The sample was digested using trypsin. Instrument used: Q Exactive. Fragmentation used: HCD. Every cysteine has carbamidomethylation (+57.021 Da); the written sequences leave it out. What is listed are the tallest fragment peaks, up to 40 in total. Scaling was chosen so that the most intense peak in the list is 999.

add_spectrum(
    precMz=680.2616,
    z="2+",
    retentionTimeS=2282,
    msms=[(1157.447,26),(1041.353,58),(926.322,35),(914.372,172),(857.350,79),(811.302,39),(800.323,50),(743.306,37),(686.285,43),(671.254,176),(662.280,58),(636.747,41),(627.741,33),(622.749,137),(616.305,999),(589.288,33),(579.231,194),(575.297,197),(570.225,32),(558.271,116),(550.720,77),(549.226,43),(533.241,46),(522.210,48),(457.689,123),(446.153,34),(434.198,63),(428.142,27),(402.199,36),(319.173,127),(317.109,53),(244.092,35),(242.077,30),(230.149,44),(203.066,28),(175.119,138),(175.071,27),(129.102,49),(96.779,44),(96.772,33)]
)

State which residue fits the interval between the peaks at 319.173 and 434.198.
Gap: 115.025 | Match: aspartate (D) | Residue mass: 115.027

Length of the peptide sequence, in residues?
Residues: 15.

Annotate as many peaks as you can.
175.071: a2 | 203.066: b2 | 242.077: b3-H2O | 244.092: internal GGE | 317.109: b4 | 319.173: y3 | 428.142: b5-H2O | 434.198: y4 | 446.153: b5 | 457.689: y10++ | 522.210: y11++ | 549.226: y5 | 550.720: y12++ | 570.225: y13-H2O++ | 579.231: y13++ | 622.749: y14++ | 627.741: b14++ | 671.254: parent-H2O++ | 686.285: y6 | 743.306: y7 | 800.323: y8 | 811.302: b10 | 857.350: y9 | 914.372: y10 | 926.322: b11 | 1041.353: b12 | 1157.447: y13

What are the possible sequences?
DSGGEGGGGHDDGRS
How sure: very strong, 99%
Runners-up: nothing close